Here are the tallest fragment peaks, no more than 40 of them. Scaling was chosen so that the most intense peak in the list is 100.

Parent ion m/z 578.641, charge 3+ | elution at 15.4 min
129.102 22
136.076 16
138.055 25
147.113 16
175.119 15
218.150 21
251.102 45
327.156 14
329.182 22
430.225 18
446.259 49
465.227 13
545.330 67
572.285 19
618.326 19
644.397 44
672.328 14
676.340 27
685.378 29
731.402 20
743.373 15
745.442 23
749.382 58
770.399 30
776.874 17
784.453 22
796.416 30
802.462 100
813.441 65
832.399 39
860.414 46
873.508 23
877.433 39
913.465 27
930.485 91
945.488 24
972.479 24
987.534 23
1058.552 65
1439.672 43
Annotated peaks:
802.46,y8
545.33,y5
446.26,y4
644.40,y6
676.34,b6
873.51,y9
745.44,y7
987.53,y10
329.18,y3-H2O
784.45,y8-H2O
129.10,y1-H2O
218.15,y2
147.11,y1
Top candidate: AM(ox)TDKIANAGTVVVEAK
ID confidence: confident, 99%
Theoretical neutral mass: 1732.9029 Da
Bonds covered: 10 of 16
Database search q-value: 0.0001
Stretches of unproven order: A1-I6, V14-E15

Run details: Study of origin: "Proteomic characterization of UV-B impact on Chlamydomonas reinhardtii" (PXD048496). Species of origin: Chlamydomonas reinhardtii. Recorded for this sample: material: cells, membrane-enriched pellet; treatment: control (UV-B blocked); time: 16 h; medium: High Salt Medium. Digestion of the proteins employed trypsin. Which instrument? Q Exactive HF.